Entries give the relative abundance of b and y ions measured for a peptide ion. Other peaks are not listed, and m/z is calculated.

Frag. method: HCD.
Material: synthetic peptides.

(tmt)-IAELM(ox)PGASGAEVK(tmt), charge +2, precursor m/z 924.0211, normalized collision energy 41
{343.2543, 450}[b1] {376.2757, 420}[y1] {414.2914, 380}[b2] {475.3441, 280}[y2] {522.7980, 10}[y9(2+)]
{543.3340, 999}[b3] {604.3867, 120}[y3] {656.4180, 450}[b4] {675.4238, 60}[y4] {732.4453, 150}[y5]
{803.4534, 50}[b5] {819.4774, 130}[y6] {890.5145, 60}[y7] {947.5359, 60}[y8] {1044.5887, 270}[y9]

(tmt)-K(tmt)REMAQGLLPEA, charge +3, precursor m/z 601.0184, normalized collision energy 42
{219.0975, 70}[y2] {294.2177, 20}[b1(2+)] {316.1503, 440}[y3] {372.2682, 30}[b2(2+)] {429.2344, 10}[y4]
{436.7896, 50}[b3(2+)] {502.3098, 40}[b4(2+)] {537.8284, 80}[b5(2+)] {587.4281, 20}[b1] {601.8576, 300}[b6(2+)]
{630.3683, 999}[b7(2+)] {686.9104, 280}[b8(2+)] {743.4525, 30}[b9(2+)] {1074.6494, 20}[b5] {1259.7295, 40}[b7]

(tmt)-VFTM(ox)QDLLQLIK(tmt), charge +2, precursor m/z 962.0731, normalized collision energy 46
{329.2386, 999}[b1] {376.2757, 729}[y1] {476.3070, 509}[b2] {489.3598, 370}[y2] {577.3547, 390}[b3]
{602.4438, 210}[y3] {724.3901, 30}[b4] {730.5024, 130}[y4] {843.5865, 70}[y5] {852.4487, 10}[b5]
{956.6706, 50}[y6] {967.4756, 80}[b6] {1071.6975, 10}[y7] {1080.5597, 30}[b7]

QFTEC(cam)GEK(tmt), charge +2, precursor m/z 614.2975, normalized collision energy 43
{276.1343, 112}[b2] {376.2757, 999}[y1] {377.1819, 45}[b3] {505.3183, 281}[y2] {562.3398, 876}[y3]
{722.3704, 505}[y4] {851.4130, 123}[y5] {952.4607, 123}[y6]

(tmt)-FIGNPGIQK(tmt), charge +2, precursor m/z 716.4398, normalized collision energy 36
{376.2757, 300}[y1] {377.2386, 639}[b1] {386.2499, 70}[y5(2+)] {490.3227, 360}[b2] {504.3343, 350}[y2]
{547.3442, 220}[b3] {617.4184, 90}[y3] {661.3871, 679}[b4] {674.4398, 110}[y4] {758.4398, 30}[b5]
{771.4926, 999}[y5] {815.4613, 140}[b6] {885.5355, 100}[y6] {928.5453, 150}[b7] {942.5570, 390}[y7]
{1055.6411, 220}[y8] {1056.6040, 130}[b8]

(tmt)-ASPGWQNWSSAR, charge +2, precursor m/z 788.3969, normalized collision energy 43
{175.1190, 879}[y1] {246.1561, 160}[y2] {301.2073, 999}[b1] {333.1881, 140}[y3] {388.2393, 759}[b2]
{420.2201, 180}[y4] {485.2921, 10}[b3] {542.3136, 519}[b4] {606.2994, 110}[y5] {720.3423, 110}[y6]
{728.3929, 210}[b5] {848.4009, 60}[y7] {856.4515, 110}[b6] {970.4944, 120}[b7] {1034.4802, 40}[y8]
{1091.5017, 30}[y9] {1188.5544, 140}[y10] {1275.5865, 40}[y11]

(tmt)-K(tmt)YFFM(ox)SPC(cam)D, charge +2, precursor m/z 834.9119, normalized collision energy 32
{294.0754, 370}[y2] {391.1282, 999}[y3] {478.1602, 170}[y4] {522.8177, 310}[b4(2+)] {587.4281, 170}[b1]
{596.3354, 240}[b5(2+)] {639.8515, 220}[b6(2+)] {688.3779, 10}[b7(2+)] {750.4915, 80}[b2] {768.3932, 60}[b8(2+)]
{897.5599, 100}[b3] {1044.6283, 130}[b4] {1191.6637, 60}[b5] {1278.6957, 50}[b6]

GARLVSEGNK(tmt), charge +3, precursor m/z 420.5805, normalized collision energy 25
{129.0659, 20}[b2] {245.6630, 120}[y2(2+)] {249.1634, 40}[b5(2+)] {274.1737, 80}[y3(2+)] {285.1670, 80}[b3]
{292.6794, 70}[b6(2+)] {338.6950, 10}[y4(2+)] {357.2007, 60}[b7(2+)] {376.2757, 999}[y1] {382.2110, 20}[y5(2+)]
{385.7114, 30}[b8(2+)] {398.2510, 140}[b4] {442.7329, 20}[b9(2+)] {490.3187, 509}[y2] {497.3195, 729}[b5]
{547.3401, 959}[y3] {566.3378, 240}[y8(2+)] {584.3515, 430}[b6] {676.3827, 90}[y4] {713.3940, 470}[b7]
{763.4147, 80}[y5] {770.4155, 350}[b8]

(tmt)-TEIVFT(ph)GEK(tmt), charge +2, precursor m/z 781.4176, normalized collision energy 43
{331.2179, 250}[b1] {376.2757, 390}[y1] {460.2605, 999}[b2] {505.3183, 60}[y2] {562.3398, 250}[y3]
{573.3445, 569}[b3] {672.4130, 280}[b4] {819.4814, 60}[b5]

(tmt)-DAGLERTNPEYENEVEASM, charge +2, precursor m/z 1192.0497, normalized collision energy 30
{150.0583, 143}[y1] {237.0903, 309}[y2] {308.1275, 71}[y3] {345.1971, 999}[b1] {416.2343, 166}[b2]
{437.1701, 95}[y4] {473.2557, 71}[b3] {536.2385, 24}[y5] {586.3398, 119}[b4] {592.3171, 24}[b9(2+)]
{656.8384, 190}[b10(2+)] {715.3824, 190}[b5] {738.3701, 95}[b11(2+)] {802.8914, 238}[b12(2+)] {859.9128, 166}[b13(2+)]
{871.4835, 71}[b6] {924.4341, 690}[b14(2+)] {972.5312, 48}[b7] {973.9683, 476}[b15(2+)] {1038.4896, 595}[b16(2+)]
{1074.0082, 238}[b17(2+)] {1086.5741, 285}[b8] {1312.6694, 119}[b10] {1475.7328, 24}[b11] {1604.7754, 48}[b12]